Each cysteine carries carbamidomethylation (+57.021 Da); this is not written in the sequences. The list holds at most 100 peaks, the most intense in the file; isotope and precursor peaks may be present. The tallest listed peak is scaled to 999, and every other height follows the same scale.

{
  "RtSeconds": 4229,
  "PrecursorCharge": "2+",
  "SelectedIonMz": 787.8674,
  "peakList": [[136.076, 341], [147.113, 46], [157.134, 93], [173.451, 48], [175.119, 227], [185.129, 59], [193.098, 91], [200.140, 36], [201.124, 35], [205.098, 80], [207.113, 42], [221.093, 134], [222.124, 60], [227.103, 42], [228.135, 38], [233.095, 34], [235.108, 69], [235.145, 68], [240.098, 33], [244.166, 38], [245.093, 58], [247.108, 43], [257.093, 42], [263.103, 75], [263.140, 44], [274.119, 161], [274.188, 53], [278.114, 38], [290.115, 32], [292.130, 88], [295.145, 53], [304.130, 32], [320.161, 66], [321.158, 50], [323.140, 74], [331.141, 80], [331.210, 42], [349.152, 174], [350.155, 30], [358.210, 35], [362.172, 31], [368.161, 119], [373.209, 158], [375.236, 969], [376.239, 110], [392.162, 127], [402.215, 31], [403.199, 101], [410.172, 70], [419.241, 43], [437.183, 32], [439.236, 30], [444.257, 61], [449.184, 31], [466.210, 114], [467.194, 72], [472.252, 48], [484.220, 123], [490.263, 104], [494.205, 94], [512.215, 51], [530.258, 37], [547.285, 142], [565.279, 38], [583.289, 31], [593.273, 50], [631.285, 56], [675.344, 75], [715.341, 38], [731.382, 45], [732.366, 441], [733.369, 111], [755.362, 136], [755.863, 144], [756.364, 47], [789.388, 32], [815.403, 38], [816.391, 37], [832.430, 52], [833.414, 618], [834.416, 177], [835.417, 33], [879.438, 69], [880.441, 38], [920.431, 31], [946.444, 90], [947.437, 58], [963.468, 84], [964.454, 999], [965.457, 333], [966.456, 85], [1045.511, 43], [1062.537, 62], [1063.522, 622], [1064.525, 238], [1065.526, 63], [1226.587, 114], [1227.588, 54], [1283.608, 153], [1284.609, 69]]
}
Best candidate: GSFGYVMTGEGNTVR - 0.99
Mods: none; Calculated monoisotopic mass: 1573.7195 Da; Error: +0.5 ppm; Matched intensity: 72%; Bond coverage: 10 of 14; Source protein: Autotransporter domain-containing protein (CJ209_08050, A0A2N6TIE1); Position in protein: 1692-1706; Organism: Fusobacterium nucleatum; Precursor neutral mass: 1573.720 Da; Order not shown by the fragments: G1-F3, E10-N12
Peaks accounted for:
136.076 → imm(Y)
175.119 → y1
193.098 → int. GY-CO
201.124 → int. TV
205.098 → int. FG
207.113 → int. SF-CO
221.093 → int. GY
233.095 → int. MT
235.108 → int. SF
235.145 → int. YV-CO
263.140 → int. YV
274.119 → b3-H2O
274.188 → y2
292.130 → b3
320.161 → int. GYV
321.158 → a4
331.141 → b4-H2O
349.152 → b4
350.155 → b4 13C
358.210 → y3-NH3
368.161 → int. FGY
375.236 → y3
376.239 → y3 13C
472.252 → y4-NH3
484.220 → a5
494.205 → b5-H2O
512.215 → b5
593.273 → b6-H2O
675.344 → y6
715.341 → y7-NH3
732.366 → y7
733.369 → y7 13C
815.403 → y8-H2O
816.391 → y8-NH3
833.414 → y8
834.416 → y8 13C
835.417 → y8 13C2
946.444 → y9-H2O
964.454 → y9
965.457 → y9 13C
966.456 → y9 13C2
1045.511 → y10-H2O
1063.522 → y10
1064.525 → y10 13C
1065.526 → y10 13C2
1226.587 → y11
1227.588 → y11 13C
1283.608 → y12
1284.609 → y12 13C

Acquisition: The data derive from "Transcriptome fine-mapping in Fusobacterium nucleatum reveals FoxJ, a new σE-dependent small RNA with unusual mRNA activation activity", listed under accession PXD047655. Species of origin: Fusobacterium nucleatum subsp. nucleatum ATCC 23726. Sample details: strain: ATCC 23726; material: cells; genome: NZ_CP028109.1. Peptides were generated by digestion with trypsin. MS2 spectra: HCD, acquired on Orbitrap Fusion.